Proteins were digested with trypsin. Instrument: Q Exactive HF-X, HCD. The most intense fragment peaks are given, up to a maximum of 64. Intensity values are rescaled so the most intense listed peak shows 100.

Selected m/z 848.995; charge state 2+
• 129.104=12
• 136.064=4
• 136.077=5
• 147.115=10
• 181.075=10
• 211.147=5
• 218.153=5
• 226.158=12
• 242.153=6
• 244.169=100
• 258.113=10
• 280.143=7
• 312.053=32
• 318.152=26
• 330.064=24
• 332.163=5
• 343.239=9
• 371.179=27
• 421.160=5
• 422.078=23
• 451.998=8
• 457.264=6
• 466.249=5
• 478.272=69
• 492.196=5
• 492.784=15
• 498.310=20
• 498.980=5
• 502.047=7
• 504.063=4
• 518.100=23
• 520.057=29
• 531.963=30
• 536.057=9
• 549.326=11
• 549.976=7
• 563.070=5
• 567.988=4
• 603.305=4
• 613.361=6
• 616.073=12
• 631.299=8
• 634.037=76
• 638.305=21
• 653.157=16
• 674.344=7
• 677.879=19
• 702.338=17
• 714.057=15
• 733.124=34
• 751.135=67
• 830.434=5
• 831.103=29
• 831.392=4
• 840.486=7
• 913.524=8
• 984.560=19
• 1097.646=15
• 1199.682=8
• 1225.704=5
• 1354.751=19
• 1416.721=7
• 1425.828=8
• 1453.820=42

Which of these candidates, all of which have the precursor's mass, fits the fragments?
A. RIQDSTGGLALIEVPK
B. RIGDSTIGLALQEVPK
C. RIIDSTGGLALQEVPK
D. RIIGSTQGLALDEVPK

Option C.

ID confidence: 99%
Fragment matches: y1-H2O (129.104), y1 (147.115), y2-H2O (226.158), int. GLA (242.153), y2 (244.169), y3 (343.239), b9 2+ (457.264), b10 2+ (492.784), b4 (498.310), b11 2+ (549.326), b12 2+ (613.361), b13 2+ (677.879), parent-NH3 2+ (840.486), b9 (913.524), b10 (984.560), b11 (1097.646), y12 (1199.682), b12 (1225.704), b13 (1354.751), a14 (1425.828), b14 (1453.820)